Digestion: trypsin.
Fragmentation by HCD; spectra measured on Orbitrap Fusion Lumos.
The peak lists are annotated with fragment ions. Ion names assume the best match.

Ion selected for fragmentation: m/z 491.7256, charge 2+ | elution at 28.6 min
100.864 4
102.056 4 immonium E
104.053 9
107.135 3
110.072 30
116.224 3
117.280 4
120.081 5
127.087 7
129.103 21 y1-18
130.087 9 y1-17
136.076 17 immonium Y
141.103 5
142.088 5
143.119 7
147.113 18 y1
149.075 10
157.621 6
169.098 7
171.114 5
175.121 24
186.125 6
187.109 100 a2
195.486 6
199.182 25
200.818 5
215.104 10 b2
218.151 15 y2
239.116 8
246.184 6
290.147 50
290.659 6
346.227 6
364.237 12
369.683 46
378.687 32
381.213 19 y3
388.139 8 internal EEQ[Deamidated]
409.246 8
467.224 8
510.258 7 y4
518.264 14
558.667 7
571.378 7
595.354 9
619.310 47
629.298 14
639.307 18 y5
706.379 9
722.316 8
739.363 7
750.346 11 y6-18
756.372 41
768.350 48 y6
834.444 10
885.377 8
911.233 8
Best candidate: DVEEQ[Deamidated]YAK (confidence 0.99)
Mods: deamidation on Q5 | Molecular formula: C42H63N9O18 | Explained intensity: 36% | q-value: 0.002 | Measured neutral mass: 981.437 Da